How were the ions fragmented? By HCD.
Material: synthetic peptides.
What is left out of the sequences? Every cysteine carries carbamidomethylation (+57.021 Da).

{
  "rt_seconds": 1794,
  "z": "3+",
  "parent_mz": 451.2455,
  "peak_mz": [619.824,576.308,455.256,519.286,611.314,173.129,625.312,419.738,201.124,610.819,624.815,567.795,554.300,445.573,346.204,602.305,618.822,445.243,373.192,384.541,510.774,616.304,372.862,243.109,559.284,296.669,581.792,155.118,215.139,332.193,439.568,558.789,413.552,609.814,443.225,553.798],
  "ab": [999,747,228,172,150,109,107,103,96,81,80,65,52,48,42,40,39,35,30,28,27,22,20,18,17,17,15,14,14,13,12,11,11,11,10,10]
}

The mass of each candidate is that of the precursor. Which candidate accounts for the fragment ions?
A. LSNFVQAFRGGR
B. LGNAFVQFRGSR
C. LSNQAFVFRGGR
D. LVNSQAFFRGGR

C
For the b and y ions, the match counts are 6 for A, 1 for B, 9 for C and 2 for D.

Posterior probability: 99%
Peak assignments: 173.129: a2 | 201.124: b2 | 243.109: internal NQ | 296.669: y5++ | 346.204: y6++ | 384.541: y10+++ | 413.552: y11+++ | 419.738: y7++ | 443.225: b4 | 445.243: prec-H2O+++ | 445.573: prec-NH3+++ | 455.256: y8++ | 510.774: y9-NH3++ | 519.286: y9++ | 567.795: y10-NH3++ | 576.308: y10++ | 610.819: y11-H2O++ | 611.314: y11-NH3++ | 619.824: y11++